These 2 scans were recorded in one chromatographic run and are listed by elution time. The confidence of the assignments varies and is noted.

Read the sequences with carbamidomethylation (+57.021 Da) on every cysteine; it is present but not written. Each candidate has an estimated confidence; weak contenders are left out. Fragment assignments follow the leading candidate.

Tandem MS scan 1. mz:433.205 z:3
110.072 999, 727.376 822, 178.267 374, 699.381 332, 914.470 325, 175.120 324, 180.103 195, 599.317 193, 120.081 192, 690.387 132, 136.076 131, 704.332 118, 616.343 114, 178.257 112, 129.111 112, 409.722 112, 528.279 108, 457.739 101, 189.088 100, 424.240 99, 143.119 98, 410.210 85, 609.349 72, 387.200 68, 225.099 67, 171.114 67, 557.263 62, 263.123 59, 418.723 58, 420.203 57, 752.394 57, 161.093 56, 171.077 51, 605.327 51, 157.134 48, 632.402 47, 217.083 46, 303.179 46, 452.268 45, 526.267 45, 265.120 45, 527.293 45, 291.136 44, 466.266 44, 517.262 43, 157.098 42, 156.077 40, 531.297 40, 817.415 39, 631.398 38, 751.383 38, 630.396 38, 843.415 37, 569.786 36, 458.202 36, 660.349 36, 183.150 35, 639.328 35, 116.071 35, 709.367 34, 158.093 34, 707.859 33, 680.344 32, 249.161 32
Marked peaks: none
First choice: unassigned
Part of the spectrum fits: TSEYLSHPIFHMNR, charge 4, m/z 433.71; its peaks: y1 175.120, b2 189.088, y3 420.203, y4 557.263, y5 704.332, y6 817.415, y7 914.470

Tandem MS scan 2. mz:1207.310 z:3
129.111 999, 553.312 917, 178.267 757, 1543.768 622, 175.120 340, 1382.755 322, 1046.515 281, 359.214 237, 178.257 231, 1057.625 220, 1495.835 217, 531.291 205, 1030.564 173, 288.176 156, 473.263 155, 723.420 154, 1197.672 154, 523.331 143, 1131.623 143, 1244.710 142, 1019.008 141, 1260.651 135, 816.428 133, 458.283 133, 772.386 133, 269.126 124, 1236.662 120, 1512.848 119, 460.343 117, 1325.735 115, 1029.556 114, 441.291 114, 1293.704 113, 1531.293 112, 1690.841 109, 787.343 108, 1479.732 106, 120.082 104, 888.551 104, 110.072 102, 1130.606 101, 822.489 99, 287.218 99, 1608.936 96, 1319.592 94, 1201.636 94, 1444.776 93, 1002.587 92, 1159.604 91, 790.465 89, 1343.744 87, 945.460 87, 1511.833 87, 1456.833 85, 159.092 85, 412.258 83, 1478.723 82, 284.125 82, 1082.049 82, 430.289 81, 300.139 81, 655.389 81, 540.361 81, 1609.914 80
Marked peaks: none
First choice: no peptide assigned

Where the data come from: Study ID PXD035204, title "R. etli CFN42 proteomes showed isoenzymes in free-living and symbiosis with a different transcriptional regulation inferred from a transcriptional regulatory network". Biological source: Rhizobium etli CFN 42. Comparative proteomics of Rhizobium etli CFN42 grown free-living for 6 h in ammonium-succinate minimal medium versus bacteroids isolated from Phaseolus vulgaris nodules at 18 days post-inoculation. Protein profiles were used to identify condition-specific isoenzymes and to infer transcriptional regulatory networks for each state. Conditions of this sample: strain: CFN42; material: bacteroids from root nodules; setting: symbiosis with Phaseolus vulgaris; time: 18 days post-inoculation. The enzyme used for digestion was trypsin. Fragment spectra were generated by HCD and measured on LTQ.